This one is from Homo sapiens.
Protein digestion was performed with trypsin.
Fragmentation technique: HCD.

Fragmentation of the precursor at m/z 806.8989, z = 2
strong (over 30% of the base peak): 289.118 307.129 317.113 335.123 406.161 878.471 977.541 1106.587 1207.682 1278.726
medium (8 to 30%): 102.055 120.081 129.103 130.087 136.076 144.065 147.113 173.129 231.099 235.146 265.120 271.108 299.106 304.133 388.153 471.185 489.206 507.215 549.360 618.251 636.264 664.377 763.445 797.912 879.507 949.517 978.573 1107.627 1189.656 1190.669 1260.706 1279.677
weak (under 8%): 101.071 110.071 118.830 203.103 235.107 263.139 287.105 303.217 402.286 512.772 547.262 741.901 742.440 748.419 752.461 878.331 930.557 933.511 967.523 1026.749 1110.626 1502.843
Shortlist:
#1 (ac)-EYATEVDVDFVRK: 99%
Molecular formula: C72H109N17O25
Monoisotopic mass: 1611.7781 Da
Explained intensity: 55%
Bonds covered: 10 of 12
Order not fixed by the main ion series: E1-Y2, D9-F10
Matched peaks:
a2	307.129
y7	878.471
b2	335.123
y8	977.541
y9	1106.587
b2-H2O	317.113
b3	406.161
y6	763.445
Imm-Y	136.076
y5	664.377
a1	144.065
y1	147.113
b3-H2O	388.153
b4-H2O	489.206
y1-NH3	130.087
internal TE	231.099
y1-H2O	129.103
b4	507.215
Imm-E	102.055
Imm-F	120.081
y2	303.217
internal TE-CO	203.103
y3	402.286
internal YA	235.107